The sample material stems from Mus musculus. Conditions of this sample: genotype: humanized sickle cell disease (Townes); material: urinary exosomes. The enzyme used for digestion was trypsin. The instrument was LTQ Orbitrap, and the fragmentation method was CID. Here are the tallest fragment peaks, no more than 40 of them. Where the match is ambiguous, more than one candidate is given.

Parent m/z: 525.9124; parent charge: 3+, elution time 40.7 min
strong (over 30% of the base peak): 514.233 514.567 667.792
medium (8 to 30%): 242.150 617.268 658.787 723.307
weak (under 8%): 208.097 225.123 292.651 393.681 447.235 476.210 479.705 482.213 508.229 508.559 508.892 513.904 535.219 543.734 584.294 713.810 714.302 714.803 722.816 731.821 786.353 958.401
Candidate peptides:
1. IQTFQGDSDHNWK 0.99
PTMs: none
Elemental formula: C69H98N20O23
Precursor error: +2.5 ppm
Explained intensity: 58%
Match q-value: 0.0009
Protein match: Meprin A subunit alpha (Mep1a, P28825)
Location: 376-388
Observed mass: 1574.715 Da
Matched peaks:
225.123  b2-NH3+
242.150  b2+
292.651  y4++
393.681  y6++
447.235  y3+
479.705  y8++
535.219  y9-NH3++
543.734  y9++
584.294  y4+
617.268  y10++
658.787  y11-H2O++
667.792  y11++
722.816  y12-H2O++
723.307  y12-NH3++
731.821  y12++
786.353  y6+
958.401  y8+